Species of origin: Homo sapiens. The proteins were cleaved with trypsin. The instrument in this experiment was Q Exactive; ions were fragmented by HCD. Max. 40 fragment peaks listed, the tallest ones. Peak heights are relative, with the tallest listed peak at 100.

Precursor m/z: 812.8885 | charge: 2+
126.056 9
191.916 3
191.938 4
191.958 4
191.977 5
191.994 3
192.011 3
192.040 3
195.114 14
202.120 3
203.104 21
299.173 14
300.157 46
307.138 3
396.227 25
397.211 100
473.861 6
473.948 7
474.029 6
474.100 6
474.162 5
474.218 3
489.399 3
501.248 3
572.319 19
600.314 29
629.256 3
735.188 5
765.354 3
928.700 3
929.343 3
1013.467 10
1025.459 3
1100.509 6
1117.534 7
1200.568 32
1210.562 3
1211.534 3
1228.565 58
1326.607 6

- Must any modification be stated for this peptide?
  No modifications to list.

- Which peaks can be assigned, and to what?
  203.10 y(2)+, 300.16 y(3)+, 397.21 y(4)+, 1025.46 y(10)+, 501.25 b(4)+, 600.31 b(5)+, 1013.47 b(9)+, 1100.51 b(10)+, 1228.57 b(11)+, 1210.56 b(11)-H2O+, 1211.53 b(11)-NH3+, 572.32 a(5)+, 1200.57 a(11)+, 195.11 int. PP, 629.26 int. PNSDSQ

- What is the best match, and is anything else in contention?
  {"TRENVPNSDSQPPPS": "very high, 99%"}